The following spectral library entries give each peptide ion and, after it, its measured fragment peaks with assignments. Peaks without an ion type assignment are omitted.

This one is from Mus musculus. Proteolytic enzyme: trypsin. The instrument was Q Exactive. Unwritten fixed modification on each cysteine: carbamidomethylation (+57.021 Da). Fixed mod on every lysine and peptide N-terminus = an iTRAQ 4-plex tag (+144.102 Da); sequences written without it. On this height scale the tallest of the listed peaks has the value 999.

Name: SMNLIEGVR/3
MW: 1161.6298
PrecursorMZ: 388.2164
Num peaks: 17
145.108 720 intact tag
158.092 213 y1-NH3+
175.119 618 y1+
232.141 151 b1+
257.160 64 y2-NH3+
274.188 74 y2+
314.182 51 y3-NH3+
331.209 361 y3+
363.182 189 b2+
442.241 136 y4-H2O+
443.221 61 y4-NH3+
449.230 217 a3+
460.251 660 y4+
477.225 999 b3+
562.314 144 a4+
573.335 102 y5+
590.309 216 b4+
How sure: confident, 99%

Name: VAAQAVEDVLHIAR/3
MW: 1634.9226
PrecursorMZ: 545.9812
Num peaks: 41
102.055 70 Imm-E
110.071 169 Imm-H
143.118 50 internal AV-CO
145.108 146 intact tag
171.113 43 internal AV
175.119 228 y1+
223.155 109 internal LH-CO
227.066 50 internal ED-H2O
229.117 40 internal VE
244.177 91 b1+
245.077 77 internal ED
246.156 188 y2+
248.653 266 y4++
251.150 196 internal LH
271.140 50 internal AAQ
305.194 77 y5++
315.214 96 b2+
344.145 73 internal VED
350.218 38 internal VLH
358.257 51 a3+
359.239 288 y3+
364.235 44 internal LHI
386.252 330 b3+
479.273 109 y4-NH3+
486.316 89 a4+
496.299 580 y4+
514.311 888 b4+
557.352 63 a5+
568.320 43 b5-NH3+
585.348 999 b5+
609.383 474 y5+
684.416 191 b6+
708.451 296 y6+
806.451 38 y7-NH3+
813.454 66 b7+
823.479 398 y7+
928.486 279 b8+
934.512 92 y8-H2O+
952.521 553 y8+
1051.590 127 y9+
1122.626 99 y10+
How sure: confident, 99%

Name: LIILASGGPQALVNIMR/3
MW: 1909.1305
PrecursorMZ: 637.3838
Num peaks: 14
145.109 484 intact tag
158.092 217 y1-NH3+
175.119 969 y1+
258.193 276 b1+
371.277 517 b2+
484.361 999 b3+
533.285 338 y4+
597.446 585 b4+
632.355 662 y5+
668.487 395 b5+
745.439 591 y6+
816.475 618 y7+
869.560 247 b8+
944.532 308 y8+
How sure: confident, 99%